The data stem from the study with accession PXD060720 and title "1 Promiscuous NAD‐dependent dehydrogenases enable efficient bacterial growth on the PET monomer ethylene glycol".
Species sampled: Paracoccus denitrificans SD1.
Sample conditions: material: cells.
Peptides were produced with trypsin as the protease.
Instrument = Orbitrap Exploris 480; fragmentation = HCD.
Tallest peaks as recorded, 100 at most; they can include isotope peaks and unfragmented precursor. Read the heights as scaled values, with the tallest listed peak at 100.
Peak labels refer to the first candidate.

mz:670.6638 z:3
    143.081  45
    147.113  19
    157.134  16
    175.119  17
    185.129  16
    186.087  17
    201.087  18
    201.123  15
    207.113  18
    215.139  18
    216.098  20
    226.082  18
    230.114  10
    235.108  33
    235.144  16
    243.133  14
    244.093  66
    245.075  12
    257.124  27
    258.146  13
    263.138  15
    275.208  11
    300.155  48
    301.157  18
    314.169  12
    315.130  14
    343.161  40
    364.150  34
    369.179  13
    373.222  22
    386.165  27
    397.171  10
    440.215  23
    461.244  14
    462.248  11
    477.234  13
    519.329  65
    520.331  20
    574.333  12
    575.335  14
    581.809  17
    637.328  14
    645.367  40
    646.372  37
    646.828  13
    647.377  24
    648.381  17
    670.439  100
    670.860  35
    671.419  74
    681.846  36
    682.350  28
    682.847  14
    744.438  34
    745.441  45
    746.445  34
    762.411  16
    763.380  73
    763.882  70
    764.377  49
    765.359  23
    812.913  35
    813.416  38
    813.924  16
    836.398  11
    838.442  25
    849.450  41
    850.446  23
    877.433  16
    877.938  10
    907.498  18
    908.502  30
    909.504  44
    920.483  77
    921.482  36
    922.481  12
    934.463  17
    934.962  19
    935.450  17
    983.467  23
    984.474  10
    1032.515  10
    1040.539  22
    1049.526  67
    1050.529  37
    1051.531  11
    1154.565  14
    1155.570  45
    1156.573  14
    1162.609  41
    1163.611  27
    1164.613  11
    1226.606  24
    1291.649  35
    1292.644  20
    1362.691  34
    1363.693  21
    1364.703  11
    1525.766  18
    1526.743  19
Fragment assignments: 143.08 (b2), 147.11 (y1), 257.12 (b3), 275.21 (y2), 314.17 (internal AEL), 315.13 (internal ANE), 343.16 (internal NEV), 364.15 (internal YAE), 373.22 (internal PFK), 386.17 (b4), 477.23 (internal YAEL), 519.33 (y4), 520.33 (y4 13C), 581.81 (y10²⁺), 637.33 (y11-H2O²⁺), 681.85 (y12²⁺), 682.35 (y12²⁺ 13C), 682.85 (y12²⁺ 13C2), 762.41 (y6), 763.38 (y13²⁺), 763.88 (y13²⁺ 13C), 764.38 (y13²⁺ 13C2), 812.91 (y14²⁺), 813.42 (y14²⁺ 13C), 813.92 (y14²⁺ 13C2), 849.45 (y7), 850.45 (y7 13C), 877.43 (y15²⁺), 877.94 (y15²⁺ 13C), 920.48 (y8), 921.48 (y8 13C), 922.48 (y8 13C2), 934.46 (y16²⁺), 934.96 (y16²⁺ 13C), 1049.53 (y9), 1050.53 (y9 13C), 1051.53 (y9 13C2), 1162.61 (y10), 1163.61 (y10 13C), 1164.61 (y10 13C2), 1291.65 (y11), 1292.64 (y11 13C), 1362.69 (y12), 1363.69 (y12 13C), 1364.70 (y12 13C2), 1525.77 (y13)
Assignment: AANEVYAELEASNEPFKK
Assignment confidence: high, 99%
Theoretical neutral mass: 2008.9742 Da
Explained intensity: 50%
Cleavages seen: 14 of 17
From protein: TRAP dicarboxylate transporter-DctP subunit (Pden_1563, A1B2B9)
Protein's organism: Paracoccus denitrificans
Residues the ladder does not order: N13-E14, P15-F16
Further peaks fit a co-eluting peptide: IADMYVALNTAR [z=2] - 175.12 (y1), 185.13 (b2), 300.16 (b3), 461.24 (y4), 574.33 (y5), 645.37 (y6), 744.44 (y7), 907.50 (y8)